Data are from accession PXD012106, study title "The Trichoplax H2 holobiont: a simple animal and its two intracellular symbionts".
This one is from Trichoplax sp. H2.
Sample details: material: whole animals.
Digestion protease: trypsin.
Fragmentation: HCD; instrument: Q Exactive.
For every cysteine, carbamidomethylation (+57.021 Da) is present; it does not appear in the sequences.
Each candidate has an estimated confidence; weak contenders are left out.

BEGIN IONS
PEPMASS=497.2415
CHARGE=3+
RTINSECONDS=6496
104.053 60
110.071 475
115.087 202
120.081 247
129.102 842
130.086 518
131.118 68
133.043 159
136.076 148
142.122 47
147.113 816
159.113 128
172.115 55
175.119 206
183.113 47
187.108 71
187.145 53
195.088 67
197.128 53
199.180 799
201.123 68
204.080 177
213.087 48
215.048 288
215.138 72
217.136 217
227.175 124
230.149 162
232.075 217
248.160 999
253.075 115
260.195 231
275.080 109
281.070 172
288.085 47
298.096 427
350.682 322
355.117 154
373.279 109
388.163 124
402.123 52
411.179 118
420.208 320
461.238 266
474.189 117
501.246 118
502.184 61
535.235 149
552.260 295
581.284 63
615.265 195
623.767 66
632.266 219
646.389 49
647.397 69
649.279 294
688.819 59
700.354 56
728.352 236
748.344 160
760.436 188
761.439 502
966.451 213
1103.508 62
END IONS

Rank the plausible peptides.
IICHGFLNDGDTK
Confidence: very strong

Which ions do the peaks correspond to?
248.160 y2, 129.102 y1-H2O, 147.113 y1, 199.180 a2, 130.086 y1-NH3, 110.071 immonium H, 298.096 internal-CH, 420.208 y4, 552.260 y10²⁺, 649.279 y6, 120.081 immonium F, 728.352 b6, 966.451 y9, 230.149 y2-H2O, 133.043 immonium C(cam), 355.117 internal-CHG, 535.235 y5, 227.175 b2, 411.179 internal-ICH, 195.088 internal-HG, 581.284 b5, 1103.508 y10, 502.184 internal-CHGF, 688.819 y12²⁺, 700.354 a6, 402.123 internal-NDGD, 288.085 internal-DGD

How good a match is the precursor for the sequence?
theoretical_mz=497.2416; error=-0.3 ppm.

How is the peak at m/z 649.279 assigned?
The m/z 649.279 peak is y6, meaning the last 6 residues (NDGDTK), charge 1+.

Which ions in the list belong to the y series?
y1, y2, y4, y5, y6, y9, y10 and y12.

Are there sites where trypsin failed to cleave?
Missed sites: 0.